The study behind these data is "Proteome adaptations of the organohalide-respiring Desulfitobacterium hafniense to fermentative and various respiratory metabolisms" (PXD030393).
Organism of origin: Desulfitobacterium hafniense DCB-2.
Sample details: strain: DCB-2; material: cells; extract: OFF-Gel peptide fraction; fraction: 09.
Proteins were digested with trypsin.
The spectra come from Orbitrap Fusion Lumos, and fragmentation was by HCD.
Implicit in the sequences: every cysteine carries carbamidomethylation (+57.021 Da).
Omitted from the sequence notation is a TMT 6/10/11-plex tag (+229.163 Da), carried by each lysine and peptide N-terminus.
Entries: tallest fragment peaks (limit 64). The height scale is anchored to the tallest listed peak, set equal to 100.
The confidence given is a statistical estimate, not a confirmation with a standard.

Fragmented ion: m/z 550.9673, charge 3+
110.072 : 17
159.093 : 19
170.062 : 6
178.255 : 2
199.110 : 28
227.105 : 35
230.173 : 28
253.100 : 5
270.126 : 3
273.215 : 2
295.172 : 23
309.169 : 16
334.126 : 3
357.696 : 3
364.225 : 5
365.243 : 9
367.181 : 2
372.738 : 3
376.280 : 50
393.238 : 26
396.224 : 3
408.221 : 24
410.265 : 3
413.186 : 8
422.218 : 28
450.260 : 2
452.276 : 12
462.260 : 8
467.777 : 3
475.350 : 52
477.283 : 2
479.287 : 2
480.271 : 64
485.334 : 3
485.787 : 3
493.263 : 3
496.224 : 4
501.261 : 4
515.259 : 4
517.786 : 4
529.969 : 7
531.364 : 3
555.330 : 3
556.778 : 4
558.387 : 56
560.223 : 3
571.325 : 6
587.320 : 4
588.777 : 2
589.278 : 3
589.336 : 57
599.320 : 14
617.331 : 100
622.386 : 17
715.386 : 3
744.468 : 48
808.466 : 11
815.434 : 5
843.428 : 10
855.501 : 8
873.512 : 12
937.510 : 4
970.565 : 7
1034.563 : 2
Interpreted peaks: 376.280 is y1 +K | 475.350 is y2 +V | 622.386 is y3 +M(+15.99) | 808.466 is y4 +W | 937.510 is y5 +E | 1034.563 is y6 +P | 517.786 is y6++ | 393.238 is b1 +Y | 480.271 is b2 +S | 617.331 is b3 +H | 309.169 is b3++ | 357.696 is b4++ +P | 843.428 is b5 +E | 422.218 is b5++ | 515.259 is b6++ +W | 588.777 is b7++ +M(+15.99) | 558.387 is y3-CH4SO | 744.468 is y4-CH4SO | 396.224 is y4-NH3++ | 873.512 is y5-CH4SO | 970.565 is y6-CH4SO | 485.787 is y6-CH4SO++ | 462.260 is b2-H2O | 599.320 is b3-H2O | 365.243 is a1 | 452.276 is a2 | 589.336 is a3 | 815.434 is a5 | 199.110 is int(PE-CO) | 227.105 is int(PE) | 334.126 is int(WM(+15.99)) | 413.186 is int(PEW) | 560.223 is int(PEWM(+15.99)) | 110.072 is immonium H | 159.093 is immonium W | 230.173 is whole tag | 589.278 is b7++ iso1
Top candidate: YSHPEWM(+15.99)VK
ID confidence: 0.99
Runners-up: n/a
Chemical formula: C71[13C]8H117N15[15N]2O19S
Calculated monoisotopic mass: 1649.8641 Da
Error: +9.6 ppm
Intensity explained: 85%
Backbone bonds with an ion: 8 of 8
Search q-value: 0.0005
Protein match: 16S rRNA (cytosine(967)-C(5))-methyltransferase (Dhaf_3851, B8FS79)
Position in protein: 149-157
Neutral mass: 1649.880 Da
Residues the ladder does not order: none